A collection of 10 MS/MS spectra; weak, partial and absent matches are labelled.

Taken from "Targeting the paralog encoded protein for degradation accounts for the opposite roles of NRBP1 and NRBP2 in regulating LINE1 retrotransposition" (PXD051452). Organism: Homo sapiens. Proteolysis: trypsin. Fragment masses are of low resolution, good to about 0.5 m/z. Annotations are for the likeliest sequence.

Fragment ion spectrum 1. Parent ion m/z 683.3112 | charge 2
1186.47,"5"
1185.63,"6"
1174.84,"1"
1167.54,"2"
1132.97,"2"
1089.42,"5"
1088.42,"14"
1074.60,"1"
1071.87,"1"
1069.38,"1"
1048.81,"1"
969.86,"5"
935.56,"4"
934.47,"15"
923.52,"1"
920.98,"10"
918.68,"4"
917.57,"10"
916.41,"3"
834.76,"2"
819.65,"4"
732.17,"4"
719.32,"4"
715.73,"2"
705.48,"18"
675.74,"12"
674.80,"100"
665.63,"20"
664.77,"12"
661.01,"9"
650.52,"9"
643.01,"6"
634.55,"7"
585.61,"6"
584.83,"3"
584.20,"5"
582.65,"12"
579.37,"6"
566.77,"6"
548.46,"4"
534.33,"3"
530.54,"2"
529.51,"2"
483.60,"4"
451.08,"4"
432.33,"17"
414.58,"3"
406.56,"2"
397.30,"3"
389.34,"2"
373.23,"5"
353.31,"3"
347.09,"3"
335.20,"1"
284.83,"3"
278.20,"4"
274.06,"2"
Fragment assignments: 705.48 y7, 353.31 y7++, 1088.42 y11, 278.20 b2 +(+26.02)-HN, 335.20 b3 +G, 1185.63 y12-NH3, 1074.60 b11-H2O, 432.33 y4 or b4, 917.57 y9-NH3 or b9-NH3, 934.47 y9 or b9, 674.80 precursor-H2O++, 1089.42 y11 isotope, 1186.47 y12-NH3 isotope
Top hit: (+26.02)-HNGPNDASDGTVR [0.85]; else anything else [0.15]
Modifications: an acetaldehyde adduct on the N-terminus; Theoretical neutral mass: 1364.6069 Da; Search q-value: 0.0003

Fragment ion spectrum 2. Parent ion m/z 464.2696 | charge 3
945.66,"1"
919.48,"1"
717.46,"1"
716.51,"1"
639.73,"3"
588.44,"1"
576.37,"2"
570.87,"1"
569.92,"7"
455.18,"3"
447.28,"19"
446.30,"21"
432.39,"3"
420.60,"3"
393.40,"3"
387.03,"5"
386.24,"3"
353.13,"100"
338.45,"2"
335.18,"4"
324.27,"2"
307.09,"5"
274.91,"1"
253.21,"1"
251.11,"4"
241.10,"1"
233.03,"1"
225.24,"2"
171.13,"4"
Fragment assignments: 716.51 y6, 569.92 y10++, 576.37 b5, 919.48 b8 +VED
Top hit: (+26.02)-LLGHEVEDVIIK [0.40]; else anything else [0.60]

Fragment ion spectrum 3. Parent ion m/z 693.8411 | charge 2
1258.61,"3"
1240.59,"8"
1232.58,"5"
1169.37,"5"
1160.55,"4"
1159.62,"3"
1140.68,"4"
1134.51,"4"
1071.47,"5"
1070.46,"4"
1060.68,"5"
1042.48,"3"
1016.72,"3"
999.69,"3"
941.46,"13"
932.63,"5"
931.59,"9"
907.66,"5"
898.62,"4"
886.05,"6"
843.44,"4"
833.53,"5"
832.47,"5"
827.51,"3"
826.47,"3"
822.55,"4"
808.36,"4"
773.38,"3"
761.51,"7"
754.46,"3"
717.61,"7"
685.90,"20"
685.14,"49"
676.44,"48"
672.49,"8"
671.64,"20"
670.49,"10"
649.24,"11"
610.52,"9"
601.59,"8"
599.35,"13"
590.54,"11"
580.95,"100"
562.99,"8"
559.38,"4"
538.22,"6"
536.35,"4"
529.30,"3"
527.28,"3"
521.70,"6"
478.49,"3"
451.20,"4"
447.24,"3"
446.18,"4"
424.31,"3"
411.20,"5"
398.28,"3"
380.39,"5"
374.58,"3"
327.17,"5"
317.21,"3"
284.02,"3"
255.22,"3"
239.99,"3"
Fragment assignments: 317.21 y3 +VAK, 446.18 y4 +E, 832.47 y8, 931.59 y9 +V, 1060.68 y10 +E, 1232.58 y12 +GD, 327.17 b3 +(+26.02)-KGD, 670.49 b6 +EVD, 826.47 b8 +GV, 941.46 b9 +D, 1070.46 b10 +E, 1240.59 b12 +VA, 538.22 b5-NH3, 808.36 b8-H2O, 527.28 a5, 685.14 precursor-H2O++, 932.63 y9 isotope
Top hit: (+26.02)-KGDEVDGVDEVAK [0.75]; else anything else [0.25]

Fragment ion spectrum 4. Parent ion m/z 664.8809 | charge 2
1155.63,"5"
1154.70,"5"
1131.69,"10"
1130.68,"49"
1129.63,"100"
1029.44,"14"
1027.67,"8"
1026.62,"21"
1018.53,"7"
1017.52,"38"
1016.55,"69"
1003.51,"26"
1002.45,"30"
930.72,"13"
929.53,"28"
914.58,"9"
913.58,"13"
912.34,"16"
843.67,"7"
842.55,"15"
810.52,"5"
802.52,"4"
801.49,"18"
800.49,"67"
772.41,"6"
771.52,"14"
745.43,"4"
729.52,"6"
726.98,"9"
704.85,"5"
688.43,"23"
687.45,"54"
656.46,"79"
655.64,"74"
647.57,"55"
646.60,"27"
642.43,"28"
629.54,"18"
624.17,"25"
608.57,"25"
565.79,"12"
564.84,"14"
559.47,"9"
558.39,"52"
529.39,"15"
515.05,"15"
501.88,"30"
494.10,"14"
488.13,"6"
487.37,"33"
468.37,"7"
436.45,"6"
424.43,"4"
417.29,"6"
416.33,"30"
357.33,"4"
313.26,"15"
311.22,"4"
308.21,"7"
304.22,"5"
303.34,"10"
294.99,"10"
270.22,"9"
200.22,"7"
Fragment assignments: 303.34 y2 +QR, 416.33 y3 +L, 487.37 y4 +A, 558.39 y5 +A, 687.45 y6 +E, 800.49 y7 +L, 929.53 y8 +E, 1016.55 y9 +S, 1129.63 y10 +L, 629.54 y11++ +K, 200.22 b2 +AK, 313.26 b3 +L, 529.39 b5 +SE, 642.43 b6 +L, 771.52 b7 +E, 842.55 b8 +A, 913.58 b9 +A, 1026.62 b10 +L, 1154.70 b11 +Q, 655.64 precursor-H2O++, 417.29 y3 isotope, 559.47 y5 isotope, 688.43 y6 isotope, 772.41 b7 isotope, 801.49 y7 isotope, 843.67 b8 isotope, 914.58 b9 isotope, 930.72 y8 isotope, 1017.52 y9 isotope, 1027.67 b10 isotope, 1130.68 y10 isotope
Top hit: AKLSELEAALQR [0.99]
Modifications: none; Theoretical neutral mass: 1327.7460 Da; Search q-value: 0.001

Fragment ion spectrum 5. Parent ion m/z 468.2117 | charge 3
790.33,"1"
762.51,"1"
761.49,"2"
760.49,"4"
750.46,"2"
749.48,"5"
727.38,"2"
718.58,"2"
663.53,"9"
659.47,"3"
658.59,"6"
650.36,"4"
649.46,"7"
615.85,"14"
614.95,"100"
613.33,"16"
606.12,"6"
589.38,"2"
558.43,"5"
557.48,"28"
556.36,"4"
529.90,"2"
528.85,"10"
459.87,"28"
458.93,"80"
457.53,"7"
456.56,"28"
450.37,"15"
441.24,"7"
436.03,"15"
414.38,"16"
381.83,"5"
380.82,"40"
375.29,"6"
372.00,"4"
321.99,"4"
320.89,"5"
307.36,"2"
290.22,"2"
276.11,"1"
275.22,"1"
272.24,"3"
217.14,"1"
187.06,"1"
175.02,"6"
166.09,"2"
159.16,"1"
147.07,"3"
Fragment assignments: nothing assigned
Top hit: not identified

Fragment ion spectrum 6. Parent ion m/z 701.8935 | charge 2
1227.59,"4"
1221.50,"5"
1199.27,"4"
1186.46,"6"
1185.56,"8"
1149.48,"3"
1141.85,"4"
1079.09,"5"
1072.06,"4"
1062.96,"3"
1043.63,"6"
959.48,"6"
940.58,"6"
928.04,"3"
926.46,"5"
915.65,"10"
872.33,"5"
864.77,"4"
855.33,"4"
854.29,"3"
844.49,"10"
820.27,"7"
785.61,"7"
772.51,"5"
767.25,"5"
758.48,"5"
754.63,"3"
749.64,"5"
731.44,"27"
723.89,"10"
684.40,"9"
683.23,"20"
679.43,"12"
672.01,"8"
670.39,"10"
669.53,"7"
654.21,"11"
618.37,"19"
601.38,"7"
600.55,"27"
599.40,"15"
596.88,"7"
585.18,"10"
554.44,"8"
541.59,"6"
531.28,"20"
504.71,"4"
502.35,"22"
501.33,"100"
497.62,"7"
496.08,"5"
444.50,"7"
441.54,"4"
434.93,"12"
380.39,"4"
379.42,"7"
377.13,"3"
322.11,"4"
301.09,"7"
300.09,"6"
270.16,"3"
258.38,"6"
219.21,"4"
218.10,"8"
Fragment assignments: 218.10 y2 +AK, 531.28 y5 +SIL, 618.37 y6 +S, 731.44 y7 +L, 844.49 y8 +L, 915.65 y9 +A, 1043.63 y10 +Q, 872.33 b8, 959.48 b9 +S, 1185.56 b11 +IL, 654.21 b6-H2O, 767.25 b7-H2O, 854.29 b8-H2O, 855.33 b8-NH3, 1186.46 b11 isotope
Top hit: TDE(+14.02)QALLSSILAK [0.80]; else TD(+14.02)EQALLSSILAK [0.10]

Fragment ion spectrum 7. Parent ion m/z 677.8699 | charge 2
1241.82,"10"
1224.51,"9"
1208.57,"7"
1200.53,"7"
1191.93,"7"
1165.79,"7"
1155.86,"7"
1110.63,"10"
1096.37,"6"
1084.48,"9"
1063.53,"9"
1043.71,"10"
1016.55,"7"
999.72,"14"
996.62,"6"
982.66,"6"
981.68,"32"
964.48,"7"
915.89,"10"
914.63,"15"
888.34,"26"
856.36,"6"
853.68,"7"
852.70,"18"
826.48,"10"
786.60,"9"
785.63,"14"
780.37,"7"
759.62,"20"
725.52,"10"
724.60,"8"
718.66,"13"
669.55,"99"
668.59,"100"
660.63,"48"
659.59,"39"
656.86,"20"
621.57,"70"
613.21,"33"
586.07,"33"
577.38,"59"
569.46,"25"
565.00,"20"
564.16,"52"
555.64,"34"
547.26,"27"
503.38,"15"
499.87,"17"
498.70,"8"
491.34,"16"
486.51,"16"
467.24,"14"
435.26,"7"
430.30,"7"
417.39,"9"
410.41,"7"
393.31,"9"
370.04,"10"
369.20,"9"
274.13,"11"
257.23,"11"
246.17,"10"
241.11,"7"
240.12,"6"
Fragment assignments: nothing assigned
Top hit: none found

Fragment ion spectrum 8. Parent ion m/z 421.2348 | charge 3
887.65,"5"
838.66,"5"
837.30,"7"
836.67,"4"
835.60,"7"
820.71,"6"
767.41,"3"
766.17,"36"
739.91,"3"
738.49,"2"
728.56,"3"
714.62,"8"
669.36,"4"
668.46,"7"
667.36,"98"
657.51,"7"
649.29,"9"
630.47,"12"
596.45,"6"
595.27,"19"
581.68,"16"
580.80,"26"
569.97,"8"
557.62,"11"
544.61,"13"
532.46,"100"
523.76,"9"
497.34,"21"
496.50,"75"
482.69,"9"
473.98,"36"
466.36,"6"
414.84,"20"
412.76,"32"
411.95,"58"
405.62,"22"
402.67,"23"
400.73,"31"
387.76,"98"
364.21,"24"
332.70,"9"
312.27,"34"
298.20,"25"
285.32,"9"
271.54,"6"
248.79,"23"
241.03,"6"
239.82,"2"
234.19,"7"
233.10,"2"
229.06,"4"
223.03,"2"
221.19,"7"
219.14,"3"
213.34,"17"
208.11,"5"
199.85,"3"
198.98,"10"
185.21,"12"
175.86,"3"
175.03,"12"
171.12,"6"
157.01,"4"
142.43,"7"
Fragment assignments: 175.03 y1 +R, 312.27 y2 +H, 213.34 y3++ +I, 496.50 y4 +A, 248.79 y4++, 595.27 y5 +V, 738.49 y6 +E(+14.02), 835.60 y7 +P, 482.69 y8++ +E, 532.46 y9++ +V, 580.80 y10++ +P, 387.76 y10+++, 198.98 b2 +TP, 667.36 b6, 766.17 b7 +V, 544.61 b10++ +AIH, 649.29 b6-H2O, 171.12 a2, 298.20 b3 or y5++, 497.34 y4 isotope, 596.45 y5 isotope, 668.46 b6 isotope, 836.67 y7 isotope
Top hit: TPVEPE(+14.02)VAIHR [0.80]; else TPVE(+14.02)PEVAIHR [0.10]

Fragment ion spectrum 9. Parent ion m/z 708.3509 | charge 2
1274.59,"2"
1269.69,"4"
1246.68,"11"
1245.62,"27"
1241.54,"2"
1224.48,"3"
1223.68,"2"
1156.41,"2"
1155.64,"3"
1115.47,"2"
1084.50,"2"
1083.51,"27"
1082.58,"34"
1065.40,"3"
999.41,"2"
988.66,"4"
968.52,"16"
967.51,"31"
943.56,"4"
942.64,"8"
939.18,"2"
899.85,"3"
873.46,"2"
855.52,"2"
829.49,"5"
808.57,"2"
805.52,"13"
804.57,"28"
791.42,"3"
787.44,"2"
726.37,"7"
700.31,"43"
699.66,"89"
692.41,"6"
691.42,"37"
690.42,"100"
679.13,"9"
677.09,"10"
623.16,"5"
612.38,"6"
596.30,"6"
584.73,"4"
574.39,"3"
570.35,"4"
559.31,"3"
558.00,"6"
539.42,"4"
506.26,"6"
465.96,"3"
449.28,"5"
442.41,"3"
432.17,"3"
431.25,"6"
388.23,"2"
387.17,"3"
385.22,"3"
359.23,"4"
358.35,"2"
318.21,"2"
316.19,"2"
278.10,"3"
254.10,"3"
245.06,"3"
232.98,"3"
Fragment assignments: 359.23 y3 +AIR, 506.26 y4 +F, 690.42 y6 +PS, 804.57 y7 +N, 967.51 y8 +Y, 1082.58 y9 +D, 1245.62 y10 +Y, 449.28 b3 +(+42.01)-KYD, 612.38 b4 +Y, 726.37 b5 +N, 1241.54 b10, 787.44 y7-NH3, 316.19 b2-H2O, 431.25 b3-H2O, 1223.68 b10-H2O, 699.66 precursor-H2O++, 700.31 precursor-NH3++, 691.42 y6 isotope, 805.52 y7 isotope, 968.52 y8 isotope, 1083.51 y9 isotope, 1246.68 y10 isotope
Top hit: (+42.01)-KYDYNPSFAIR [0.90]
Modifications: acetylation on the N-terminus; Theoretical neutral mass: 1414.6881 Da; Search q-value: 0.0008

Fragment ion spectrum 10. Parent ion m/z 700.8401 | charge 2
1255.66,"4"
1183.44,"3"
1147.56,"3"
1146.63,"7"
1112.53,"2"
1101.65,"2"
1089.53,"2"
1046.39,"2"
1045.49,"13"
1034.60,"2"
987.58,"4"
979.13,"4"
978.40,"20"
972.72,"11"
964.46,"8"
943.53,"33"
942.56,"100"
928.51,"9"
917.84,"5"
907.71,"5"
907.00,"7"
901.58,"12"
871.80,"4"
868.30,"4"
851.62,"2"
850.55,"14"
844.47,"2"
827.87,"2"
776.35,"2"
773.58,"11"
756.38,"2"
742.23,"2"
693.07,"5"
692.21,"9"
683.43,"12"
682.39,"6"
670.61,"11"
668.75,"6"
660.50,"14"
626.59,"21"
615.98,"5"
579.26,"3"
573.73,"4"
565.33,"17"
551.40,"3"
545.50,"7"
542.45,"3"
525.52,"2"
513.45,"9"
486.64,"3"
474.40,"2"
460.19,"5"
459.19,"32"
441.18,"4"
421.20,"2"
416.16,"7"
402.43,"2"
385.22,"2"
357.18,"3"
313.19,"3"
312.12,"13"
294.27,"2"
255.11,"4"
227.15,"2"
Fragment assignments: 402.43 y4, 942.56 y10, 545.50 y11++ +M(+15.99), 1146.63 y12 +G, 255.11 b2 +(+26.02)-DL, 312.12 b3 +G, 459.19 b4 +M(+15.99), 928.51 b9, 1112.53 b11 +AL, 1183.44 b12 +A, 294.27 b3-H2O, 441.18 b4-H2O, 227.15 a2, 692.21 precursor-H2O++, 460.19 b4 isotope, 943.53 y10 isotope, 1147.56 y12 isotope
Top hit: (+26.02)-DLGM(+15.99)PDGEAALAAK [0.85]; else anything else [0.15]
Modifications: an acetaldehyde adduct on the N-terminus and oxidation on M4; Theoretical neutral mass: 1399.6653 Da; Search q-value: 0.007